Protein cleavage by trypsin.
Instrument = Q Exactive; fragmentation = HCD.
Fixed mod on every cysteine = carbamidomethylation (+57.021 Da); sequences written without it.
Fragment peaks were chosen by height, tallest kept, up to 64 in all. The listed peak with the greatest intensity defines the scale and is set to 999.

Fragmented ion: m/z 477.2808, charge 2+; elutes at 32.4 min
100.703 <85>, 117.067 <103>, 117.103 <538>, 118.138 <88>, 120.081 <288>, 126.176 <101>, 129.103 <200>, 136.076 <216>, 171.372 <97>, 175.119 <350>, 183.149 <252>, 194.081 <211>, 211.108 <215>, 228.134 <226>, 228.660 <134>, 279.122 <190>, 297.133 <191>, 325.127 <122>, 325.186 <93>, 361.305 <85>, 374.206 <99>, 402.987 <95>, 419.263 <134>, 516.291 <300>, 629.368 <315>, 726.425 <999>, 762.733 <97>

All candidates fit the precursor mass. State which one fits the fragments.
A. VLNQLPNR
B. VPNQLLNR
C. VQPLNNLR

C fits best. Match counts for b and y ions: 1 for A, 1 for B and 6 for C.

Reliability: firm
Labelled peaks: 175.119 = y1, 211.108 = b2-NH3, 228.134 = b2, 325.186 = b3, 516.291 = y4, 629.368 = y5, 726.425 = y6